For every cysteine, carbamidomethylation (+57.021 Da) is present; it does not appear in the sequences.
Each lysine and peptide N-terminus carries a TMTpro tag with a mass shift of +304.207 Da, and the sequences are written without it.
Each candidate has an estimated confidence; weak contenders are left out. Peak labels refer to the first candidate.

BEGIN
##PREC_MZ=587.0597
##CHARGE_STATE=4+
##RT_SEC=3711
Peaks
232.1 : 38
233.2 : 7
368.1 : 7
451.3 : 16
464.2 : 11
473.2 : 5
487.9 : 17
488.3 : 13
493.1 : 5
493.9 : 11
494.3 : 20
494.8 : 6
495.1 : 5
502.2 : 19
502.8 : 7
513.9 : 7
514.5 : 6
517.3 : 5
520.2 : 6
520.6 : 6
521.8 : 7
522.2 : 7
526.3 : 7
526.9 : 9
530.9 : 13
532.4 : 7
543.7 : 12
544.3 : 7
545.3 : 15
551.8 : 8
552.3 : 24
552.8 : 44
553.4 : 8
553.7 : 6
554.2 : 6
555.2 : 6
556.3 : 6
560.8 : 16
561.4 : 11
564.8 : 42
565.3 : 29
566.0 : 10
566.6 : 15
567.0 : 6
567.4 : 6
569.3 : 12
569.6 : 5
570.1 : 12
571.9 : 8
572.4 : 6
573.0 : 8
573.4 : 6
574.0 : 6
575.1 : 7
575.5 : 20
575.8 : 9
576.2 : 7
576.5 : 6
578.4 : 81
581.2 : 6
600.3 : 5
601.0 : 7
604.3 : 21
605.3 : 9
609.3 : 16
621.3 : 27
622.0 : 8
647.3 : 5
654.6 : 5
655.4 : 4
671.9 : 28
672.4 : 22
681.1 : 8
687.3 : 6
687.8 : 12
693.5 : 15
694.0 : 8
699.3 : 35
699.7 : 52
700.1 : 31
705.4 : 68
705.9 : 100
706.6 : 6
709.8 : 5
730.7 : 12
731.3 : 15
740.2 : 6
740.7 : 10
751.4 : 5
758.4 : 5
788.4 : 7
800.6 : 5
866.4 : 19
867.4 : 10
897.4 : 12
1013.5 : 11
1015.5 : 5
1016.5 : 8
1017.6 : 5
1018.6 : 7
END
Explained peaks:
b17+++ 705.4
b7++ or b12+++ 552.8
y11++ 564.8
y2 232.1
y13++ 671.9
y12++ 621.3
y6 or b3 604.3
b5 866.4
b6++ 502.2
b8++ 609.3
b5 M+1 867.4
y14++ 740.7
y8 788.4
b4 751.4
Best candidate: VAEFDHTLPSRPSISGDGR (very high, 98%)
Molecular formula: C95[13C]7H162N28[15N]2O33
Calculated mass: 2344.2096 Da
Precursor error: +0.0 ppm
Cleavages seen: 7 of 18
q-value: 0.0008
Source protein: Uncharacterized protein (KY5_7900c, A0A291QMY5)
Position in protein: 201-219
Neutral mass: 2344.210 Da
Peptide ends: one end was not made by the enzyme
Order taken from the database: V1-F4, P9-R11, P12-D17, G18-R19

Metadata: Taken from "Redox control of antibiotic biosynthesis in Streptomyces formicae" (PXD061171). Species: Streptomyces formicae. The sample: material: whole-cell biomass; medium: SFM agar; time: 5 days growth. Proteins were digested with trypsin. Mass spectrometer Orbitrap Eclipse, fragmentation CID. Fragment masses are of low resolution, good to about 0.5 m/z.